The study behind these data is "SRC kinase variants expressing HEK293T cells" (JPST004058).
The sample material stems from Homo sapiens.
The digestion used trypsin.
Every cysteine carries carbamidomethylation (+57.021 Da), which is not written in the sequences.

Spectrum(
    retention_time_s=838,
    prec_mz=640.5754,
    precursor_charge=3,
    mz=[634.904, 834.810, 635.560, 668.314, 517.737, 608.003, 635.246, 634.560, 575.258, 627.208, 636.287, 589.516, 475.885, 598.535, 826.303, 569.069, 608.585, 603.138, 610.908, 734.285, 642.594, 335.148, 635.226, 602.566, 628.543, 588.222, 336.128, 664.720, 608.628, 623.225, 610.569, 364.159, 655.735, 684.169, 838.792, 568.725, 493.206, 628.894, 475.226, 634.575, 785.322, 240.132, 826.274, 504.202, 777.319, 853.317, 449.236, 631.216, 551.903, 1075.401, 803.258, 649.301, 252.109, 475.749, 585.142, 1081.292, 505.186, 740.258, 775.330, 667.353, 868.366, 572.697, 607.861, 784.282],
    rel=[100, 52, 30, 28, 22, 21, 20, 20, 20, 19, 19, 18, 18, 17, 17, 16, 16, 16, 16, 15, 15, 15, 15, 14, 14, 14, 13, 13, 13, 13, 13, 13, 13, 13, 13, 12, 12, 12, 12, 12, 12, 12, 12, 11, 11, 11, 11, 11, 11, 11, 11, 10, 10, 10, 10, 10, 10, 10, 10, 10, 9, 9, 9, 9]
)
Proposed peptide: NHTGEKPY(ph)ECMECGK
Estimated probability: 0.90
Alternatives: none
Modified residues: phosphorylation on Y8
Elemental formula: C74H115N22O30PS3
Precursor error: -0.3 ppm
Bond coverage: 7 of 14
Protein's organism: Homo sapiens
Explained peaks: 252.109: b(2); 335.148: b(3)-H2O; 336.128: b(3)-NH3; 364.159: y(3); 493.206: y(4); 504.202: b(8)(2+); 568.725: b(9)(2+); 602.566: y(14)(3+); 627.208: y(9)(2+); 634.575: parent-H2O(3+); 634.904: parent-NH3(3+); 649.301: b(6)-H2O; 784.282: y(6); 826.303: y(13)-NH3(2+); 834.810: y(13)(2+)